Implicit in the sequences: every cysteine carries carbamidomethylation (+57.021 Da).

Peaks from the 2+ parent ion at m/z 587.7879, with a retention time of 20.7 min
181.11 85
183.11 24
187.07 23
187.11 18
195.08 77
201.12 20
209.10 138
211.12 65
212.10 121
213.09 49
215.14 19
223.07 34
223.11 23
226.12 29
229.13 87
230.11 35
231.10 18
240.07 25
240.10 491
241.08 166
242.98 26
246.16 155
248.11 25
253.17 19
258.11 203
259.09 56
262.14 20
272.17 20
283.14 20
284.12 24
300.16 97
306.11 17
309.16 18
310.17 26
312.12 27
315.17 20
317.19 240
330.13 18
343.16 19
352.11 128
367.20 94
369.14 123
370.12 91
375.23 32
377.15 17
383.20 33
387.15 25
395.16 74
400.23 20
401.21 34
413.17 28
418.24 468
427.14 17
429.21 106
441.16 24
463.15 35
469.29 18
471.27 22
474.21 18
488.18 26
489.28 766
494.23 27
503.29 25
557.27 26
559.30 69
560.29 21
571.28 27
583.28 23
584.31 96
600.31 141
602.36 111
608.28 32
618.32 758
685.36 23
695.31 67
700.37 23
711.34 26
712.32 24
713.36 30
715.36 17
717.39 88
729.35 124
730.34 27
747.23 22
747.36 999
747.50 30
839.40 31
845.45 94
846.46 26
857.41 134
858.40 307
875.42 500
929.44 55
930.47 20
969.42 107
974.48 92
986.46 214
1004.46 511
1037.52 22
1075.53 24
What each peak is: 747.36 y7, 489.28 y5, 618.32 y6, 1004.46 y9, 875.42 y8, 240.10 internal EQ-H2O, 418.24 y4, 317.19 y3, 986.46 y9-H2O, 258.11 internal EQ, 241.08 internal EE-H2O, 246.16 y2, 600.31 y6-H2O, 857.41 y8-H2O, 729.35 y7-H2O, 369.14 internal EQE-H2O, 429.21 y8-H2O++, 300.16 b3, 229.13 y2-NH3, 259.09 internal EE, 230.11 internal EQ-CO, 401.21 y4-NH3, 312.12 internal EEA-H2O, 730.34 y7-NH3, 387.15 internal EQE, 471.27 y5-H2O, 315.17 internal ATAA, 400.23 y4-H2O, 231.10 internal EE-CO, 330.13 internal EEA
Candidates, best first:
1) GIEQEEATAAR [99%]
Formula: C47H79N15O20 | Calculated mass: 1173.5626 Da | Explained intensity: 67% | Backbone bonds with an ion: 8 of 10 | Organism: Leishmania mexicana | Precursor neutral mass: 1173.561 Da
Probably mixed in: ARLQDETDTQRLADK/3 at m/z 587.30, with 262.14 y2, 584.31 b5, 602.36 y5, 713.36 b6, 929.44 b8

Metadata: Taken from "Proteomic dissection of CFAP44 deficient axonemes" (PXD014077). The sample is from Leishmania mexicana MHOM/GT/2001/U1103. Conditions of this sample: strain: MHOM/GT/2001/U1103 Cas9 T7; material: flagellar skeletons (axonemes) of promastigotes; genotype: parental (Cas9 T7); extract: detergent- and salt-insoluble flagellar skeleton fraction. Proteins were subjected to digestion with trypsin. Instrument and fragmentation method: Q Exactive, HCD.